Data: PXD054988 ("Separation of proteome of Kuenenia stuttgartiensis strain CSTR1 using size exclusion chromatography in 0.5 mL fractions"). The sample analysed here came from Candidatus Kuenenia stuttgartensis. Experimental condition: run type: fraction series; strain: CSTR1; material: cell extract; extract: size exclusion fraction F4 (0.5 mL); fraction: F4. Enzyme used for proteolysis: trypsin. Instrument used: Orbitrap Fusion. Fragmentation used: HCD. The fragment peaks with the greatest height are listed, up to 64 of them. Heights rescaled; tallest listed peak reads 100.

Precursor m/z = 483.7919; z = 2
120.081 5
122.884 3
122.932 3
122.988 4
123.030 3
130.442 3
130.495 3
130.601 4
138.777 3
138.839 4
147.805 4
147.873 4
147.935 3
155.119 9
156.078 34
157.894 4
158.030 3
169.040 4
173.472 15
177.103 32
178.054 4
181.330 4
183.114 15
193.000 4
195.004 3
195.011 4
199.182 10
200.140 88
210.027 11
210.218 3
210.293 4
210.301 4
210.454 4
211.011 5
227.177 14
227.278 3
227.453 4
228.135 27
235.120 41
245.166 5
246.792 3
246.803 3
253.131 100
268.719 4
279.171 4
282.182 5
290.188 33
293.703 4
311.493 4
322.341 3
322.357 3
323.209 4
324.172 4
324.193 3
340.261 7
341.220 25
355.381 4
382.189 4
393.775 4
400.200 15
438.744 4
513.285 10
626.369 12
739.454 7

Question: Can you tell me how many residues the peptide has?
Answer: A total of 8 residues.

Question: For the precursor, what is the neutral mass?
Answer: 965.569 Da, where the mass equals 2 times (m/z − 1.00728).

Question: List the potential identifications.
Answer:
#1 NLLILFPH (prob. 99%)

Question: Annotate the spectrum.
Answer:
120.081: imm(F)
156.078: y1+
199.182: internal-LL-CO
200.140: a2+
227.177: internal-LL
228.135: b2+
235.120: y2-H2O+
253.131: y2+
323.209: b3-H2O+
324.193: b3-NH3+
340.261: internal-LLI
341.220: b3+
382.189: y3-H2O+
400.200: y3+
513.285: y4+
626.369: y5+
739.454: y6+